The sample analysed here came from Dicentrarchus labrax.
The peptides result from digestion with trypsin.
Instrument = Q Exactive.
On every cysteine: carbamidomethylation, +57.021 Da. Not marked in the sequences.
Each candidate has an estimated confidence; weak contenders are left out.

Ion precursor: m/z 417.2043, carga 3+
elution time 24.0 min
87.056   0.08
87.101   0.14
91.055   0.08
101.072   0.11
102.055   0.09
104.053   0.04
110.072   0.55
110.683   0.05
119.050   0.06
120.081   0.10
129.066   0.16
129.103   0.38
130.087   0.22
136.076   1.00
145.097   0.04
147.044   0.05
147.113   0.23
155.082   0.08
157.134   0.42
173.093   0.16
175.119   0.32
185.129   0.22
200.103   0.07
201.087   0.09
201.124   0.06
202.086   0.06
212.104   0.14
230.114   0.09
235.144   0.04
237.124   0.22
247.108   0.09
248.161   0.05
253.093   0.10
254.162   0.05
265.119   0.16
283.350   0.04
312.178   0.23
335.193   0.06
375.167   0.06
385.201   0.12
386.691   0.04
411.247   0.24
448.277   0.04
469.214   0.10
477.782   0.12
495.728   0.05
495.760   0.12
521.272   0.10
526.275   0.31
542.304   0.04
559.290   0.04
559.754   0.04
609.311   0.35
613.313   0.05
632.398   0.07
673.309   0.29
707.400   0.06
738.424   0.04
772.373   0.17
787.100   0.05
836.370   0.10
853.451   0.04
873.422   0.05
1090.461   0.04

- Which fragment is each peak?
  y1 = 175.119; y2 = 312.178; y3 = 411.247; y4 = 526.275; y5 = 673.309; y6 = 836.370; y7++ = 469.214; b2 = 185.129; y5-CH4SO = 609.311; y6-CH4SO = 772.373; y7-CH4SO = 873.422; y8-H2O++ = 495.728; y10-H2O++ = 559.754; b6-H2O = 559.290; a2 = 157.134; int(AG-CO) = 101.072; int(AG) = 129.066; int(AT-CO) = 145.097; int(AT-H2O) = 155.082; int(AT) = 173.093; int(AGA) = 200.103; int(GAT-H2O) = 212.104; int(GAT) = 230.114; int(TY-CO) = 237.124; int(TY-H2O) = 247.108; int(TY) = 265.119; Imm-M = 104.053; Imm-H = 110.072; Imm-Y = 136.076

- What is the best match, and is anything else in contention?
  LAGATYM[Oxidation]DVHR (0.99)

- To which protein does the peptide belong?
  Probable imidazolonepropionase (amdhd1, A0A8P4KDE5), residues 104 to 114.

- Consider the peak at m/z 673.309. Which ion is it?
  m/z 673.309 is labelled y5, which refers to the last 5 residues (MDVHR), charge 1+.